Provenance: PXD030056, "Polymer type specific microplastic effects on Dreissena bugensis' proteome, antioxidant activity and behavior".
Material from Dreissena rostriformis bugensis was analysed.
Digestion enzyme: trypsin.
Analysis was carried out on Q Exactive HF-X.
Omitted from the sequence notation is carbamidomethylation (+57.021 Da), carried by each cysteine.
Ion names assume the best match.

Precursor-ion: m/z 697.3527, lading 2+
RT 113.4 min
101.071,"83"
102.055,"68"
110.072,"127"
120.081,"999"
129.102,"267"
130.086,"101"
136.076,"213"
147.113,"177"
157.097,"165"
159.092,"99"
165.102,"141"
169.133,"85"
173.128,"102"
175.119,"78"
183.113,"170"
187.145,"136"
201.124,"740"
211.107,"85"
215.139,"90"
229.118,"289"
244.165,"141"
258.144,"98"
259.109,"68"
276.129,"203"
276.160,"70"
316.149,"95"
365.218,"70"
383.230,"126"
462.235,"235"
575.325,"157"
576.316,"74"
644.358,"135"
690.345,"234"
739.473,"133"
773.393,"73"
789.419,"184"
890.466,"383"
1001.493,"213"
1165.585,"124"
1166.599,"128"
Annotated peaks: 120.081 -> immonium F, 201.124 -> a2, 890.466 -> y7, 229.118 -> b2, 129.102 -> y1-H2O, 462.235 -> y3, 690.345 -> y5, 1001.493 -> y8-NH3, 789.419 -> y6, 147.113 -> y1, 575.325 -> y4, 1166.599 -> y9 isotope, 1165.585 -> y9, 130.086 -> y1-NH3, 159.092 -> immonium W, 258.144 -> y2-H2O, 316.149 -> TVD internal, 211.107 -> b2-H2O, 101.071 -> immonium Q, 276.160 -> y2, 102.055 -> a1
Ranking:
1. EVFQTVDLWEK | 0.99
Modifications: none
Formula: C65H96N14O20
Theoretical neutral mass: 1392.6925 Da
Error: -1.2 ppm
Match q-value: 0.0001